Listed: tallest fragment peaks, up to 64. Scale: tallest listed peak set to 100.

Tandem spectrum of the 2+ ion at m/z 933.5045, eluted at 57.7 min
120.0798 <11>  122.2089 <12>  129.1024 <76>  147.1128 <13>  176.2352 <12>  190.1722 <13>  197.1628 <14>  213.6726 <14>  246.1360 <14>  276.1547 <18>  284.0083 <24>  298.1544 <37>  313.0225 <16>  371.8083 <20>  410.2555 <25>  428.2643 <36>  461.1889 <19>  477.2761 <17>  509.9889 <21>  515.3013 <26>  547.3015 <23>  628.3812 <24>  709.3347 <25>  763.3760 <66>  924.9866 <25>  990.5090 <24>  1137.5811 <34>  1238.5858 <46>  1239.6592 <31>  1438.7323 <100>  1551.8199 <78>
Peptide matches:
1) KWISLTNFISEATVEK (98%)
Calculated monoisotopic mass: 1864.9935 Da; Precursor error: +0.5 ppm; From protein: Protein AAR2 homolog (AAR2, Q9Y312); Order not fixed by the main ion series: K1-W2, N7-I9, S10-E11, A12-V14
Fragment assignments:
147.1128: y1 +K
276.1547: y2 +E
547.3015: y5 +ATV
763.3760: y7 +SE
1137.5811: y10 +NFI
1438.7323: y13 +SLT
1551.8199: y14 +I
428.2643: b3 +KWI
515.3013: b4 +S
628.3812: b5 +L
129.1024: y1-H2O
298.1544: b2-NH3
410.2555: b3-H2O
924.9866: parent-NH3++
120.0798: imm. F

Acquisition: Derived from Homo sapiens. For digestion, trypsin was used. Fragmentation: HCD.